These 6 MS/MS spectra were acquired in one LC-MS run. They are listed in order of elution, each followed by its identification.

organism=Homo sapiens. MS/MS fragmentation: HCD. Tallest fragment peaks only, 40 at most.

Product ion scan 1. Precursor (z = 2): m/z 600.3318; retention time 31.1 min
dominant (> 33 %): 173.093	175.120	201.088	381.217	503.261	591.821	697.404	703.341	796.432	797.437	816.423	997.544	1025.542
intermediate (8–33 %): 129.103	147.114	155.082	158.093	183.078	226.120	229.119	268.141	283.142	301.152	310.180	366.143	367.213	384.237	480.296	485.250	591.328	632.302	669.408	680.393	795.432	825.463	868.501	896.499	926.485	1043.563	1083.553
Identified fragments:
158.093: y1-NH3
173.093: int AE-CO
175.120: y1
183.078: int AE-H2O
201.088: int AE
367.213: b3-NH3
480.296: b4-NH3
485.250: y4-H2O
503.261: y4
591.328: precursor-H2O^2
591.821: precursor-NH3^2
632.302: y5
680.393: b6-NH3
697.404: b6
703.341: y6
816.423: y7
825.463: b7
896.499: b8
1025.542: b9
1043.563: y9
Possible identities:
#1 RARLAEQAER | fairly confident, 90%
Matched intensity: 62%
Backbone bonds with an ion: 8 of 9
From protein: 14-3-3 protein eta (YWHAH, Q04917)
Taxon: Homo sapiens

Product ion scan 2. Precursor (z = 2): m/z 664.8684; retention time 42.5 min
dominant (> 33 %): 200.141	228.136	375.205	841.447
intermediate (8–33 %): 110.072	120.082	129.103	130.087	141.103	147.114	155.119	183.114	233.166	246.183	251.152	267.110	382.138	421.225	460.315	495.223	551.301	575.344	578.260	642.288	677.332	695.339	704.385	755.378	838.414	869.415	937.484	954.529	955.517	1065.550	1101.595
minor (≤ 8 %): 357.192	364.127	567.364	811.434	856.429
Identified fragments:
110.072: H immonium
120.082: F immonium
129.103: y1-H2O
130.087: y1-NH3
147.114: y1
200.141: a2
228.136: b2
246.183: y2
251.152: int LH
267.110: int HE
357.192: b3-H2O
364.127: int HED-H2O
375.205: b3
382.138: int HED
421.225: y7^2
460.315: y4
495.223: int LHED
551.301: y9^2
575.344: y5
704.385: y6
841.447: y7
869.415: b7
954.529: y8
1065.550: b9-H2O
1101.595: y9
Possible identities:
#1 NIFLHEDLTVK | confident, 99%
Matched intensity: 77%
Backbone bonds with an ion: 8 of 10
From protein: Serine/threonine-protein kinase B-raf (BRAF, P15056)
Taxon: Homo sapiens

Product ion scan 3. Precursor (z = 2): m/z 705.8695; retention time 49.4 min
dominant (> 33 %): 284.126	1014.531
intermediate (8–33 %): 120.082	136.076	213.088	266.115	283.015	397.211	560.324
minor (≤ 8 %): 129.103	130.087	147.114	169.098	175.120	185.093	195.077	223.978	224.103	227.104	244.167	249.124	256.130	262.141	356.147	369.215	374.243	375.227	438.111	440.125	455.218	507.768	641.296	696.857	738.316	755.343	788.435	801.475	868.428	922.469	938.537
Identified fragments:
129.103: y1-H2O
130.087: y1-NH3
147.114: y1
169.098: int PA
185.093: a2
195.077: b2-H2O
213.088: b2
227.104: int PE
256.130: a3
266.115: b3-H2O
284.126: b3
356.147: int PEE
369.215: a4
374.243: y3
397.211: b4
455.218: int PEEV
507.768: y8^2
560.324: y4
641.296: int PEEVW
755.343: int PEEVWN
788.435: y6
1014.531: y8
Possible identities:
#1 DPAIPEEVWNIK | confident, 99%
Matched intensity: 75%
Backbone bonds with an ion: 7 of 11
From protein: Serine/threonine-protein kinase B-raf (BRAF, P15056)
Taxon: Homo sapiens
Likely interfering peptide: LTQEHIEALLDK, charge 2, m/z 705.39; its peaks: y2 262.141, y3 375.227, y7 801.475, b8 922.469, y8 938.537

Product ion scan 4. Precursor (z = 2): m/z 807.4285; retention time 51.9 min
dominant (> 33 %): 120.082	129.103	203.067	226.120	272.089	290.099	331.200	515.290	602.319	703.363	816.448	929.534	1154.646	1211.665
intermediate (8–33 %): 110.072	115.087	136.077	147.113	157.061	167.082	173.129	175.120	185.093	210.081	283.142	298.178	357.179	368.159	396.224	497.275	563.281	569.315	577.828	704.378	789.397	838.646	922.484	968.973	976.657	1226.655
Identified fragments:
129.103: y1-H2O
147.113: y1
167.082: int SP-H2O
185.093: int SP
203.067: b2
226.120: int PQ
272.089: b3-H2O
283.142: int GPQ
290.099: b3
331.200: y3
396.224: int IGPQ
497.275: y5-H2O
515.290: y5
569.315: y11-NH3^2
577.828: y11^2
602.319: y6
703.363: y7
816.448: y8
929.534: y9
1154.646: y11
1211.665: y12
Possible identities:
#1 SDSIGPQILTSPSPSK | confident, 99%
Matched intensity: 76%
Backbone bonds with an ion: 11 of 15
From protein: Serine/threonine-protein kinase B-raf (BRAF, P15056)
Taxon: Homo sapiens

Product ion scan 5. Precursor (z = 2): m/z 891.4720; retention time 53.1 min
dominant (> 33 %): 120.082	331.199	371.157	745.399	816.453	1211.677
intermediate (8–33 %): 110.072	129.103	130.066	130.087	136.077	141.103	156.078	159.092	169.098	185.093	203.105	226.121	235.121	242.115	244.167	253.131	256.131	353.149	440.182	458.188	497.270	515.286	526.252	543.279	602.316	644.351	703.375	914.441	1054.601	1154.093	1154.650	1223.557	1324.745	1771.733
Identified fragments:
129.103: y1-H2O
130.087: y1-NH3
141.103: a2
169.098: b2
185.093: int SP
226.121: int PQ
256.131: b3
331.199: y3
353.149: b4-H2O
371.157: b4
440.182: b5-H2O
458.188: b5
497.270: y5-H2O
515.286: y5
602.316: y6
703.375: y7
816.453: y8
1154.650: y11
1211.677: y12
1324.745: y13
Possible identities:
#1 PASDSIGPQILTSPSPSK | confident, 99%
Matched intensity: 53%
Backbone bonds with an ion: 11 of 17
From protein: Serine/threonine-protein kinase B-raf (BRAF, P15056)
Taxon: Homo sapiens

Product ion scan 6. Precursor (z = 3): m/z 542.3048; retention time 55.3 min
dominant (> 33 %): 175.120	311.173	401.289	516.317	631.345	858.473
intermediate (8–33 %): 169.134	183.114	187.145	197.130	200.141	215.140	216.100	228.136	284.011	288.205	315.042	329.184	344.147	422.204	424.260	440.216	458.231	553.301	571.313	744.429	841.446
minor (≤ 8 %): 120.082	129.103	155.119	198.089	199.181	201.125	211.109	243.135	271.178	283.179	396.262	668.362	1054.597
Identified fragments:
169.134: int PV-CO
175.120: y1
187.145: int TI-CO
197.130: int PV
198.089: int NT-H2O
200.141: a2
211.109: b2-NH3
215.140: int TI
216.100: int NT
228.136: b2
243.135: int IE
271.178: y2-NH3
288.205: y2
311.173: b3-H2O
329.184: b3
344.147: int IDD
401.289: y3
424.260: b4-H2O
440.216: int EPVN
458.231: int NTIE
516.317: y4
553.301: b5-H2O
571.313: b5
631.345: y5
668.362: b6
744.429: y6
841.446: y7-NH3
858.473: y7
1054.597: y9
Possible identities:
#1 INTIEPVNIDDLIR | confident, 99%
Matched intensity: 89%
Backbone bonds with an ion: 11 of 13
From protein: Serine/threonine-protein kinase B-raf (BRAF, P15056)
Taxon: Homo sapiens